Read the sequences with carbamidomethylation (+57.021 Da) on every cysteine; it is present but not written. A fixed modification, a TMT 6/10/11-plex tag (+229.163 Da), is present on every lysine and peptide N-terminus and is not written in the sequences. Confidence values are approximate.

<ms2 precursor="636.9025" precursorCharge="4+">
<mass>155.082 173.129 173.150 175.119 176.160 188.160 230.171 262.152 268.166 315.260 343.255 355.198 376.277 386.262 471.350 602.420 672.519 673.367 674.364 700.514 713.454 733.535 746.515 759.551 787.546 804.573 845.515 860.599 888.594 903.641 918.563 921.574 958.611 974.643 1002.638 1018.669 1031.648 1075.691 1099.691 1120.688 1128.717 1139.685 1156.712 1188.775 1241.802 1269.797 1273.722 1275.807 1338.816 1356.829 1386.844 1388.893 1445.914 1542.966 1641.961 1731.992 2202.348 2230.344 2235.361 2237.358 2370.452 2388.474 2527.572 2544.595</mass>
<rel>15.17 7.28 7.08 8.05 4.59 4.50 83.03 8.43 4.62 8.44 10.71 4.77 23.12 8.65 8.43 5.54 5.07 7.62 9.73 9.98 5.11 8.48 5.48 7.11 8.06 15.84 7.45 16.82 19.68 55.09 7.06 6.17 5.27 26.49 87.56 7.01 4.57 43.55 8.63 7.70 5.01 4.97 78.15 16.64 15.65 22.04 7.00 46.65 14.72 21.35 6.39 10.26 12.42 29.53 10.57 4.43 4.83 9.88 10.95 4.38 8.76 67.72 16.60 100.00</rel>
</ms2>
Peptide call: IKSTNPGISIGDVAKK (confidence 99%)
Calculated monoisotopic mass: 2543.5822 Da | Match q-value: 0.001 | Taxon: Homo sapiens
Peak annotations: 2544.595: precursor, 1002.638: b5, 230.171: cleaved tag, 1156.712: b7, 903.641: y4, 1275.807: y8, 1075.691: y6, 1542.966: y11, 974.643: a5, 376.277: y1, 1269.797: b8, 1356.829: b9, 888.594: b4, 860.599: a4, 1188.775: y7, 804.573: y3, 1241.802: a8, 155.082: int(PG), 1338.816: b9-H2O, 1445.914: y10, 343.255: b1, 1641.961: b12, 1388.893: y9, 700.514: b2, 1099.691: b6, 733.535: y2, 315.260: a1, 787.546: b3, 759.551: a3, 1018.669: y5, 672.519: a2, 1128.717: a7, 1139.685: b7-NH3, 2202.348: y15, 355.198: int(PGIS), 268.166: int(PGI)

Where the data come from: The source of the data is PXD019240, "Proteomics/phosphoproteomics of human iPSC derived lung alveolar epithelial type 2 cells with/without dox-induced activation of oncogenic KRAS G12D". Biological source: Homo sapiens. Conditions of this sample: strain: iPSC line with NKX2-1 GFP and SFTPC tdTomato reporters; material: iPSC-derived alveolar epithelial type 2 cells; genotype: doxycycline-inducible KRAS G12D in AAVS1; extract: whole proteome; tmt mix: doxycycline vs vehicle. The proteins underwent trypsin digestion. MS instrument: Q Exactive HF-X. Fragments with a clear isotope pattern were recalculated as singly charged ions.